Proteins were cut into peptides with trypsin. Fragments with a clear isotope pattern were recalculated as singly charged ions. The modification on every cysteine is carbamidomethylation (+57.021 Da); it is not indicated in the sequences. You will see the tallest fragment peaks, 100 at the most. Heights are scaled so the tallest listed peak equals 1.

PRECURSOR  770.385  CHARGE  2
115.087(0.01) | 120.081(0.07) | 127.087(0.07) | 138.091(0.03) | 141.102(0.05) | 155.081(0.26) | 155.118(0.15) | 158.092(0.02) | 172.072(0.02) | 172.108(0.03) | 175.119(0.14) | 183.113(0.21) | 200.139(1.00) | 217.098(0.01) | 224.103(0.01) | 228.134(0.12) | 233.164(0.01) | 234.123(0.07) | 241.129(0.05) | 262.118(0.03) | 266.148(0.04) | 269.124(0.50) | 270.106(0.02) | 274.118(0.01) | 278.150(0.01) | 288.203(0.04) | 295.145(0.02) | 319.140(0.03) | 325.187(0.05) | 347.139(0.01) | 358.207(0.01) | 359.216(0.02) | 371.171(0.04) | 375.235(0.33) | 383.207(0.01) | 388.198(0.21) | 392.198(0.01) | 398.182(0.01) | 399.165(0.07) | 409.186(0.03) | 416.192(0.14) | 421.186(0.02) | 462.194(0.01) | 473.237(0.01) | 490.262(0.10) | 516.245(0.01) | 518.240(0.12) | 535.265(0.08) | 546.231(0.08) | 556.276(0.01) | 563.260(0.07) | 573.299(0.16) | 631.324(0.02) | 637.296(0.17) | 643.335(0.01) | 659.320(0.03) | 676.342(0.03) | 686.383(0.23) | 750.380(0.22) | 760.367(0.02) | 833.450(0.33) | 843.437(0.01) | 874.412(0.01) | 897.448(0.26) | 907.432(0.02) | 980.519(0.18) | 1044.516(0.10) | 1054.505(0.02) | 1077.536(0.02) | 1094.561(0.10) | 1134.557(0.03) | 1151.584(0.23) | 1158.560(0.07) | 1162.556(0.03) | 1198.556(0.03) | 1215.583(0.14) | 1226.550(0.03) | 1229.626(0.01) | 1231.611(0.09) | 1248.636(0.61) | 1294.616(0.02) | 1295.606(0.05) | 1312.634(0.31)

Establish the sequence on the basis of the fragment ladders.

The precursor at m/z 770.385, charge 2+, has a neutral mass of 1538.755 Da.

Start at 19.018 (water plus a proton) and follow the y series from the C-terminus:
y1 175.119: +156.101 = R
y2 288.203: +113.084 = L/I
y3 375.235: +87.032 = S
y4 490.262: +115.027 = D
y5 637.296: +147.034 = M(+15.99)
y6 750.380: +113.084 = L/I
y7 897.448: +147.068 = F
y8 1044.516: +147.068 = F
y9 1158.560: +114.044 = N
y10 1215.583: +57.023 = G
y11 1312.634: +97.051 = P
Gap from the last y ion to MH+: 227.13 = a gap that may be A + R, or L/I + N, or Q + V (this step gives no order)

Reading from the N-terminal end, the b series starts at a proton (1.007):
b2 228.134: +227.127 = a gap that may be A + R, or L/I + N, or Q + V (this step gives no order)
b3 325.187: +97.053 = P

Together the steps give [gap 227.127]PGNFFLM[+15.9949]DSLR, with each open stretch written as its mass. Read L as L or I.

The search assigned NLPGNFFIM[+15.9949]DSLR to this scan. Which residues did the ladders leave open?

227.127 = NL (calculated 227.127)
Peptide mass: 1538.755 Da (calculated).

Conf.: 0.99
Identified fragments: 120.081 imm F, 127.087 int PG-CO, 155.081 int PG, 158.092 y1-NH3, 172.072 int GN, 175.119 y1, 200.139 a2, 228.134 b2, 234.123 int NF-CO, 262.118 int NF, 269.124 int PGN, 288.203 y2, 295.145 int FF, 319.140 int GNF, 325.187 b3, 358.207 y3-NH3, 375.235 y3, 409.186 int NFF, 416.192 int PGNF, 473.237 y4-NH3, 490.262 y4, 563.260 int PGNFF, 573.299 y5-CH4SO, 637.296 y5, 676.342 int PGNFFI, 686.383 y6-CH4SO, 750.380 y6, 833.450 y7-CH4SO, 897.448 y7, 980.519 y8-CH4SO, 1044.516 y8, 1094.561 y9-CH4SO, 1151.584 y10-CH4SO, 1158.560 y9, 1198.556 y10-NH3, 1215.583 y10, 1248.636 y11-CH4SO, 1294.616 y11-H2O, 1295.606 y11-NH3, 1312.634 y11